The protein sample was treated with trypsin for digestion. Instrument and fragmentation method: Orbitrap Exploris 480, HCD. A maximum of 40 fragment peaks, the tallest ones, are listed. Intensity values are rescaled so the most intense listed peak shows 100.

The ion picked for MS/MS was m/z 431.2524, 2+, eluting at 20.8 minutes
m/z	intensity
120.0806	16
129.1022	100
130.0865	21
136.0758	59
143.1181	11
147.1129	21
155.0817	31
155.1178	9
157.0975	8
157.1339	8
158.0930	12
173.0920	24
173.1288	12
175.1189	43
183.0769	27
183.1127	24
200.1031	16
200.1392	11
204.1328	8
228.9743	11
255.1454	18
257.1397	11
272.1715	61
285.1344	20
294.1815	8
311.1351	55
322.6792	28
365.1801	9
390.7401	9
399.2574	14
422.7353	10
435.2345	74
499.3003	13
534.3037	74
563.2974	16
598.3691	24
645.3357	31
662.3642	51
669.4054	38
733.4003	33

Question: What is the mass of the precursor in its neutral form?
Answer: Applying (m/z − 1.00728) × 2 yields 860.490 Da.

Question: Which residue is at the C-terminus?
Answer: Arginine (R).

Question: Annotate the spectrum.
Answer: 175.1189 -> y1; 563.2974 -> y5; 662.3642 -> y6; 733.4003 -> y7; 200.1392 -> b2; 158.0930 -> y1-NH3; 499.3003 -> y5-CH4SO; 598.3691 -> y6-CH4SO; 645.3357 -> y6-NH3; 669.4054 -> y7-CH4SO; 183.1127 -> b2-NH3; 422.7353 -> precursor-NH3++

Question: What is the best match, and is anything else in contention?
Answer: KAVAM[+15.9949]GLR
Probability: 99%
Other contenders: -

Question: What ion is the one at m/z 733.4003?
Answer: The signal at m/z 733.4003 is annotated y7: the last 7 residues (AVAMGLR), charge 1+.

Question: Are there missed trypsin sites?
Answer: 1, after K1.

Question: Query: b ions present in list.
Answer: b2.

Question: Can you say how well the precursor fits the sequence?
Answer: Calc. m/z 431.2524, error 0.0 ppm.